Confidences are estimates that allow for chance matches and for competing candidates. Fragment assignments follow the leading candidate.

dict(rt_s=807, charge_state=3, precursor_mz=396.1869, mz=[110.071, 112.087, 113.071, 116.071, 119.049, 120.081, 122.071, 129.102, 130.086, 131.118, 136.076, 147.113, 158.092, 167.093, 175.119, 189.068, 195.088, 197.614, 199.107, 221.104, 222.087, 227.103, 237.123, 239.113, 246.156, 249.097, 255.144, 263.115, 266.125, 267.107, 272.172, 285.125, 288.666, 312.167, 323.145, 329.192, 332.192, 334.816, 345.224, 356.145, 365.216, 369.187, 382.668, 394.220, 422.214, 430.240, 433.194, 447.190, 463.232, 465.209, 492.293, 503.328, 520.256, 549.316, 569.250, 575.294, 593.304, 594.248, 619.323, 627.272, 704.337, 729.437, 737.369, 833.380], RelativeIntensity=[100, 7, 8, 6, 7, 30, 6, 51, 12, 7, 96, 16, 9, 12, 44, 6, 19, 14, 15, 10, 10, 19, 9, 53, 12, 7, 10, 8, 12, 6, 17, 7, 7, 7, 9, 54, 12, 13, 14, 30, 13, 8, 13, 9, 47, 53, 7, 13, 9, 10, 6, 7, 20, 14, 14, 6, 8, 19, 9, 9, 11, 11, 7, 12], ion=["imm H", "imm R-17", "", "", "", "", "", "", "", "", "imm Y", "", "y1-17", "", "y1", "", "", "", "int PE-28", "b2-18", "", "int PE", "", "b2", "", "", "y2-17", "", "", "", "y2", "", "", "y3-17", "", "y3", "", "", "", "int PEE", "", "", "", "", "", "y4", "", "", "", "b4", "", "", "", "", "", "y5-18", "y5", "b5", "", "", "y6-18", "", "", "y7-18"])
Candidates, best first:
1. THPEEYTGPR (0.99)
Mods: none
Intensity explained: 52%
Backbone bonds with an ion: 7 of 9
Source protein: Protein disulfide-isomerase A2 (PDIA2, Q13087)
Protein positions: 129-138
Species: Homo sapiens
Observed mass: 1185.539 Da
Residues the ladder does not order: T1-H2, P3-E4

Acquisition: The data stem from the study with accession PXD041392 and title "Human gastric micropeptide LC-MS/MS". This one is from Homo sapiens. Recorded for this sample: extract: 3-10 kDa ultrafiltration fraction. Peptides were produced with trypsin as the protease. Setup: Orbitrap Fusion Lumos, HCD.